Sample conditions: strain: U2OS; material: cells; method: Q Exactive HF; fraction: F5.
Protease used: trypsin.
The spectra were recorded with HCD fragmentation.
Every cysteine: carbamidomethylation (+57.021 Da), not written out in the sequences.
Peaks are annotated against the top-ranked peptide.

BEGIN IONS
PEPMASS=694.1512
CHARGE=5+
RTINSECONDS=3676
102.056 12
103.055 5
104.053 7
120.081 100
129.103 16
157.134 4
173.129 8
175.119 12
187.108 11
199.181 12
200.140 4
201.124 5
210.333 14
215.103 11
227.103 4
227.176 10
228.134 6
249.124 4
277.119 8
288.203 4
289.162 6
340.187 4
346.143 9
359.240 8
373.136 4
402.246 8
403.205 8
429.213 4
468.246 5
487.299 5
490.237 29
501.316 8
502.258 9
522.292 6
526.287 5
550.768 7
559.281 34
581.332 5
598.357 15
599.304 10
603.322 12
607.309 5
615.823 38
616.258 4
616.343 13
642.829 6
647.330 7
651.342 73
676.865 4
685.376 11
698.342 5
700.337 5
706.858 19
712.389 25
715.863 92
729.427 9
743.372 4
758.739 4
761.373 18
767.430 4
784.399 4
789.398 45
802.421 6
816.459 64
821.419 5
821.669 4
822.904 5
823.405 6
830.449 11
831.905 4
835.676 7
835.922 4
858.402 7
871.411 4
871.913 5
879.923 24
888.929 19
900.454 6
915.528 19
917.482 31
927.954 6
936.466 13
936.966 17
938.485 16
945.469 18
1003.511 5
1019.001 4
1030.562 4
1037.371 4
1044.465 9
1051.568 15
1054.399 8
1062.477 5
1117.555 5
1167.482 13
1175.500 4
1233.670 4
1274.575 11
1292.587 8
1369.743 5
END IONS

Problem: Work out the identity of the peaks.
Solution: y1 = 175.119; y2 = 288.203; y3 = 359.240; y4 = 487.299; y5 = 647.330; y8 = 1003.511; y8++ = 502.258; y9 = 1117.555; y9++ = 559.281; y10++ = 615.823; y11++ = 651.342; y12++ = 715.863; y13++ = 789.398; y19+++ = 758.739; y20+++ = 802.421; b10 = 1062.477; b12 = 1292.587; b15++ = 831.905; b16++ = 888.929; b17++ = 945.469; b18++ = 1019.001; y9-NH3++ = 550.768; y10-NH3++ = 607.309; y11-NH3++ = 642.829; y12-H2O++ = 706.858; b4-H2O = 429.213; b7-H2O = 743.372; b8-H2O = 858.402; b10-H2O = 1044.465; b11-H2O = 1175.500; b12-H2O = 1274.575; b15-H2O++ = 822.904; b16-H2O++ = 879.923; b17-H2O++ = 936.466; b17-NH3++ = 936.966; a1 = 102.056; NL-CO internal = 200.140; NL internal = 228.134; FE-CO internal = 249.124; FE internal = 277.119; immonium M = 104.053; immonium F = 120.081; b15-H2O++ M+1 = 823.405

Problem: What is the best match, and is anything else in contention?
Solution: EGFLKGEDGEMVKLENLFEALNNKNCQALR 99%
Further peaks fit a co-eluting peptide: IIEENIPELLSLNLSNNR [z=3] - b2 = 227.176; y2 = 289.162; y3 = 403.205; y4 = 490.237; b5 = 599.304; y5 = 603.322; b6 = 712.389; y7 = 830.449; y8 = 917.482; b8 = 938.485; y9 = 1030.562; b9 = 1051.568; y12 = 1369.743